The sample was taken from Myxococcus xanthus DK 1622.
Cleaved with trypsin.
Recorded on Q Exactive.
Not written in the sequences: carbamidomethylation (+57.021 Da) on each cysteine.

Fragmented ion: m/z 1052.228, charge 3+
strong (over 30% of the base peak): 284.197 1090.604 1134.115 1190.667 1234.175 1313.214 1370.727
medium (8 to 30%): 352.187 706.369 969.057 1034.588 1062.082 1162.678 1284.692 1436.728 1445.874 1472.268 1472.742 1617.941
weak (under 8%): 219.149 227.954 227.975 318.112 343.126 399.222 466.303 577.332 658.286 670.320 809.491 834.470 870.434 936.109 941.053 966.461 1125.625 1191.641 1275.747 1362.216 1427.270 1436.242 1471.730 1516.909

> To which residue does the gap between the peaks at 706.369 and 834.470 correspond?
They sit 128.101 apart, and that matches lysine (K) (residue mass 128.095).

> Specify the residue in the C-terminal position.
R = arginine.

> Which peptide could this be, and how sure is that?
VLAMDGTSISGGEGYVTAGLLKSLKETLTSR - 0.99

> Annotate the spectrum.
* 577.332 = y5
* 706.369 = y6
* 834.470 = y7
* 1034.588 = y9
* 1162.678 = y10
* 1275.747 = y11
* 1445.874 = y13
* 1516.909 = y14
* 1617.941 = y15
* 809.491 = y15++
* 969.057 = y18++
* 1062.082 = y20++
* 1090.604 = y21++
* 1134.115 = y22++
* 1190.667 = y23++
* 1234.175 = y24++
* 1284.692 = y25++
* 1313.214 = y26++
* 1370.727 = y27++
* 1436.242 = y28++
* 284.197 = b3
* 1362.216 = y27-NH3++
* 670.320 = b7-H2O
* 870.434 = b9-H2O
* 318.112 = internal-AMD

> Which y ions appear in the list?
y5, y6, y7, y9, y10, y11, y13, y14, y15, y18, y20, y21, y22, y23, y24, y25, y26, y27 and y28.

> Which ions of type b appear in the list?
b3.